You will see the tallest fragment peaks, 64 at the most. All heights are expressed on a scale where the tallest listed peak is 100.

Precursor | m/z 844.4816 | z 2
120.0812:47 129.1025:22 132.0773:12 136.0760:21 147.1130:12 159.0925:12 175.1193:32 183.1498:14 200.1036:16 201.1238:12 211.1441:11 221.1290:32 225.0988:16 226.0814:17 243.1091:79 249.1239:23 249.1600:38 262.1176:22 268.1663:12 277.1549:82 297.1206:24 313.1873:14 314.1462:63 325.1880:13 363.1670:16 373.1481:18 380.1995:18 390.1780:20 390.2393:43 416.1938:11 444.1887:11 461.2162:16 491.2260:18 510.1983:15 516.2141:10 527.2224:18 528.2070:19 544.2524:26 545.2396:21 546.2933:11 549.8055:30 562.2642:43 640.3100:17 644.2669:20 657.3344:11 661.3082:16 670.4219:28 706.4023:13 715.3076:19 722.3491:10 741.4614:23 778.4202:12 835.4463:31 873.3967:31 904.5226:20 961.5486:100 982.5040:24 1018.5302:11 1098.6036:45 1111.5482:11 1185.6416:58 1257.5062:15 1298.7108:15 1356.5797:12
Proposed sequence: IYLLSHGYAPVVTVR
Assignment confidence: 99%
Modified residues: none
Chemical formula: C80H126N20O20
Matched intensity: 37%
Order not fixed by the main ion series: I1-Y2, P10-V14
Assigned peaks:
  136.08 immonium Y
  175.12 y1
  249.16 a2
  268.17 internal APV
  277.15 b2
  390.24 b3
  549.81 y10++
  670.42 y6
  706.40 y13++
  741.46 y7
  904.52 y8
  961.55 y9
  1018.53 b9
  1098.60 y10
  1185.64 y11
  1298.71 y12

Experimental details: Sample species: Streptomyces peucetius subsp. caesius. Proteins were digested with trypsin. Mass spectrometer Q Exactive HF, fragmentation HCD.